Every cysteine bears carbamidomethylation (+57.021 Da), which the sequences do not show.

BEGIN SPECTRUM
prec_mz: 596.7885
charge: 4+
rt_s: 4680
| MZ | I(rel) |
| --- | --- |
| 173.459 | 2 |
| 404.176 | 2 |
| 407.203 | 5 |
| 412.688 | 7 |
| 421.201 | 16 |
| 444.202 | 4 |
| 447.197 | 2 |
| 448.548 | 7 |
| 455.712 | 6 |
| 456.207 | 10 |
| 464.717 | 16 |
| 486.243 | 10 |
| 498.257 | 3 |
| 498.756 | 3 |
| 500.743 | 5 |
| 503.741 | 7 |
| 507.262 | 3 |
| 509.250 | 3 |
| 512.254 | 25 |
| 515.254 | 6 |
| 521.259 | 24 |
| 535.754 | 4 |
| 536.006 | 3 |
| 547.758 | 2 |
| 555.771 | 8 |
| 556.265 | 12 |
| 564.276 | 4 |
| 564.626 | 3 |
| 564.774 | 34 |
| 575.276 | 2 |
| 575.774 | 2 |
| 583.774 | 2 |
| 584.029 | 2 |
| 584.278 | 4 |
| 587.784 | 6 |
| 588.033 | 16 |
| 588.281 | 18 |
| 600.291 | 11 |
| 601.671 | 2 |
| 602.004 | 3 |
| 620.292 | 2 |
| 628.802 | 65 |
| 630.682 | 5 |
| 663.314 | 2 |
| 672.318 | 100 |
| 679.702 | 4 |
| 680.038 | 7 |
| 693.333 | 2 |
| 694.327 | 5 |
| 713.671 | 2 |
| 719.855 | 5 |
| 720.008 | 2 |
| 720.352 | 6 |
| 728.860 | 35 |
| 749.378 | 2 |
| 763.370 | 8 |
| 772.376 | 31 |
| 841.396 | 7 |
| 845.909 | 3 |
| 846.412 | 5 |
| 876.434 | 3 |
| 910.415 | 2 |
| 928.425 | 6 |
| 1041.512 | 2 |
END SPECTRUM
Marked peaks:
b7-NH3++	412.69
b7++	421.20
y7++	444.20
y12+++	448.55
b8-H2O++	455.71
b8-NH3++	456.21
b8++	464.72
y13+++	486.24
y8++	500.74
b9-H2O++	512.25
y14+++	515.25
b9++	521.26
b10-H2O++	555.77
b10-NH3++	556.27
y15+++	564.28
b10++	564.77
b11-H2O++	584.28
y10++	600.29
b12-NH3++	620.29
b12++	628.80
y12-H2O++	663.31
y12++	672.32
b6	694.33
y13-H2O++	719.86
y13-NH3++	720.35
y13++	728.86
b14++	749.38
y14-H2O++	763.37
y6	772.38
b7	841.40
y15++	845.91
y15++ M+1	846.41
b8-H2O	910.42
b8	928.43
b9	1041.51
Best hit: NLHQSNFSLSGAQIDDN(deam)NPRR
Confidence in the match: 0.50
Could also be: NLHQSNFSLSGAQIDDNN(deam)PRR 0.30; none of these 0.20
Protein match: Dihydropyrimidinase-related protein 1 (Crmp1, P97427)
Protein positions: 533-553
Species: Mus musculus
Observed mass: 2383.125 Da

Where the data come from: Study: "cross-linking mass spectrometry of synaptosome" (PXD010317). The sample material stems from Mus musculus. Sample details: run type: fraction series; strain: C57BL/6; material: hippocampus; extract: synaptosome fraction; treatment: DSSO cross-linking; fraction: SCX fraction 19. Protein cleavage by trypsin. Note that the data were acquired on LTQ Orbitrap Elite with CID fragmentation.